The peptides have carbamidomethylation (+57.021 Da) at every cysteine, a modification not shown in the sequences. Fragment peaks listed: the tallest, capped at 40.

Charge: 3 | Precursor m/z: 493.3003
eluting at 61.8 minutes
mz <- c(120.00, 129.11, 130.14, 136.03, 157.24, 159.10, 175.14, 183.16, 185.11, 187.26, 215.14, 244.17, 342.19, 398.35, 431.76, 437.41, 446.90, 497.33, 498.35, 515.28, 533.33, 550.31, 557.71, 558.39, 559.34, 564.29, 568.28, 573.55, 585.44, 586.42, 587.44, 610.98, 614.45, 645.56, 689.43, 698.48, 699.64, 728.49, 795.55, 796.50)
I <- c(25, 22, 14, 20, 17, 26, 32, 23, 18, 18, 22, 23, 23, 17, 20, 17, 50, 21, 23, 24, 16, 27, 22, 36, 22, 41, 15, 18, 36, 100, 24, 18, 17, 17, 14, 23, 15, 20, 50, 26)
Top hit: RASLSAPPLSPLLR (secure)
Modified residues: none; Elemental formula: C66H116N20O18; Backbone bonds with an ion: 7 of 13; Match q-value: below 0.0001; Residues whose order the peaks leave open: R1-S5, P11-L13
Ion assignments: 175.14 = y1, 498.35 = y4, 585.44 = y5, 698.48 = y6, 795.55 = y7, 398.35 = y7++, 446.90 = y8++, 515.28 = b5, 586.42 = b6, 342.19 = b7++, 573.55 = y11-H2O++, 497.33 = b5-H2O, 129.11 = a1, 558.39 = a6, 568.28 = b6-H2O or y5-NH3, 587.44 = b6 iso1, 796.50 = y7 iso1

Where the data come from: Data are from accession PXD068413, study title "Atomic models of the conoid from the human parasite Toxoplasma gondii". Biological source: Toxoplasma gondii. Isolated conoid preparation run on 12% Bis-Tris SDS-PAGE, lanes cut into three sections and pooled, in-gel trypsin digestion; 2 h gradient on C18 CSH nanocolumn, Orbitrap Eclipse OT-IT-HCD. Protein cleavage by trypsin. These spectra were measured on Orbitrap Eclipse. Fragment m/z values are accurate only to about 0.5.